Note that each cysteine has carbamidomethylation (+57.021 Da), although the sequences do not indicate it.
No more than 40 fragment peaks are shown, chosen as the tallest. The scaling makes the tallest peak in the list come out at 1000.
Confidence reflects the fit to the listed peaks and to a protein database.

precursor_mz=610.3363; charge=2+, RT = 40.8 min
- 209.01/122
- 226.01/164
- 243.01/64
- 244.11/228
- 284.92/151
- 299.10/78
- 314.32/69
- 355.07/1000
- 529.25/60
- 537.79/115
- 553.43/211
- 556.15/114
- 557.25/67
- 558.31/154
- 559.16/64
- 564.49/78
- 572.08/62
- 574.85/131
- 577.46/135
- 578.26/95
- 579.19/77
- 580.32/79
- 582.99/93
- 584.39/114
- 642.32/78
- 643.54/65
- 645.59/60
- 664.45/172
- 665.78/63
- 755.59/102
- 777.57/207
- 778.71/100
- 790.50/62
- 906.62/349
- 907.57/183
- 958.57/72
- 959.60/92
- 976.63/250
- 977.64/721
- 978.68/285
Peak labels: 577.46 -> y5, 664.45 -> y6, 777.57 -> y7, 906.62 -> y8, 977.64 -> y9, 553.43 -> y10 2+, 314.32 -> b3, 790.50 -> b7, 976.63 -> b9, 958.57 -> b9-H2O, 959.60 -> b9-NH3 or y9-H2O, 778.71 -> y7 iso1, 907.57 -> y8 iso1, 978.68 -> y9 iso1
Interpretation: NKAELSFSVPK
P(correct): 0.99
Chemical formula: C55H90N14O17 | Intensity explained: 46% | Bond coverage: 8 of 10 | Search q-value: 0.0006 | From protein: Alpha-2-macroglobulin like 1 (A2ML1, A0A8V0ZQ48) | Organism: Gallus gallus | Neutral mass: 1218.658 Da

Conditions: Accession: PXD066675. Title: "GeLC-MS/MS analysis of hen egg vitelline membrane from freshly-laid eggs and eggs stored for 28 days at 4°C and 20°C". Species of origin: Gallus gallus. Recorded for this sample: strain: Lohmann Tradition laying hens; material: egg vitelline membrane; time: 28 days storage; treatment: storage at 4 °C. The proteins were cleaved with trypsin. Measured on LTQ Orbitrap Velos. Low-resolution MS/MS; allow 0.5 m/z on fragment masses.